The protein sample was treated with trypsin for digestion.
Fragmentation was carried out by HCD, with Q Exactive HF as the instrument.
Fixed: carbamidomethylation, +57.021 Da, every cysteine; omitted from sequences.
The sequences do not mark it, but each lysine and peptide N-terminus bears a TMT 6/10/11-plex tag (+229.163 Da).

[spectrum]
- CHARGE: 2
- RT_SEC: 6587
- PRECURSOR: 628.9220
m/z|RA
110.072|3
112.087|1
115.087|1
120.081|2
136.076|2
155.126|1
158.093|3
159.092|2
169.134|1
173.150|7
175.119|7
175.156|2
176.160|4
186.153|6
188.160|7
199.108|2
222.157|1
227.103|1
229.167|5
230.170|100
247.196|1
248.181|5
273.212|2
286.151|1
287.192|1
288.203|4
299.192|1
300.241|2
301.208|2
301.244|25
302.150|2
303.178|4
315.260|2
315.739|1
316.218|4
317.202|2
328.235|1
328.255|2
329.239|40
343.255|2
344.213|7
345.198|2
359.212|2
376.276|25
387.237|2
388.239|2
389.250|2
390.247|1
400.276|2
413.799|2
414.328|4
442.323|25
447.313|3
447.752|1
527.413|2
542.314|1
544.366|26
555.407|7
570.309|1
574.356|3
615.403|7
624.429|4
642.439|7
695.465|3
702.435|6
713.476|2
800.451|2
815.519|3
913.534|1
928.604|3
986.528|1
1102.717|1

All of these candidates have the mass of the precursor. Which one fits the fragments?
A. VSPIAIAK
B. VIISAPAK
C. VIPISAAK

Answer B: VIISAPAK.

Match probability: 99%
Labelled peaks: 230.170 (cleaved tag) | 301.244 (a1+) | 329.239 (b1+) | 376.276 (y1+) | 414.328 (a2+) | 442.323 (b2+) | 447.313 (y2+) | 527.413 (a3+) | 544.366 (y3+) | 555.407 (b3+) | 615.403 (y4+) | 624.429 (b4-H2O+) | 642.439 (b4+) | 695.465 (b5-H2O+) | 702.435 (y5+) | 713.476 (b5+) | 815.519 (y6+) | 928.604 (y7+)